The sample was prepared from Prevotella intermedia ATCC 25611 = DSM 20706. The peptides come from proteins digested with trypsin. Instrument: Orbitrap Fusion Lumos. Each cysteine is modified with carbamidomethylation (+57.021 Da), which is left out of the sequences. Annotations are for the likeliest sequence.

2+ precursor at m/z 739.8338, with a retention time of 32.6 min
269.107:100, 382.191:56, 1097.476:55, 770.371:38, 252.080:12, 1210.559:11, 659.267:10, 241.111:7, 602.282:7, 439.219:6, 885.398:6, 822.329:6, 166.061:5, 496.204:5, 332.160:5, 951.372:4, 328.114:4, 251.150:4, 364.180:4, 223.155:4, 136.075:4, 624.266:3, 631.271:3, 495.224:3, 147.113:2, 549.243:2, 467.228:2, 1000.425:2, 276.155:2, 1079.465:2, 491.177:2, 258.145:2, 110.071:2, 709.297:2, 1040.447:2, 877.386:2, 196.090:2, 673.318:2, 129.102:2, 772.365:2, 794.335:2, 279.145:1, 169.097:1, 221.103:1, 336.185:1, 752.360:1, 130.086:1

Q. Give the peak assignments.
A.
- y1, 147.113
- y2, 276.155
- y3, 439.219
- y4, 602.282
- y5, 673.318
- y6, 770.371
- y7, 885.398
- y8, 1000.425
- y9, 1097.476
- y9^2, 549.243
- y10, 1210.559
- b2, 269.107
- b3, 382.191
- b6, 709.297
- b8, 877.386
- b9, 1040.447
- y1-18, 129.102
- y1-17, 130.086
- y2-18, 258.145
- y6-18, 752.360
- y9-18, 1079.465
- b3-18, 364.180
- a2, 241.111
- int(PA), 169.097
- int(HI-28), 223.155
- int(HI), 251.150
- int(PDD), 328.114
- int(PAY), 332.160
- int(PAYY), 495.224
- int(PDDPA), 496.204
- int(PAYYE), 624.266
- int(PDDPAY), 659.267
- immonium H, 110.071
- immonium Y, 136.075

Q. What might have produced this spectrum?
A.
* MHIPDDPAYYEK | 99%

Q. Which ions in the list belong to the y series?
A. y1, y2, y3, y4, y5, y6, y7, y8, y9 and y10.

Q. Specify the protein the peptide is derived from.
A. Acyltransferase (CTI18_07255, A0A2G8IC95), residues 117 to 128 (other genes whose proteins hold it: 13).

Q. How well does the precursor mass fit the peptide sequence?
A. The error is -1.2 ppm, given a calculated m/z of 739.8347.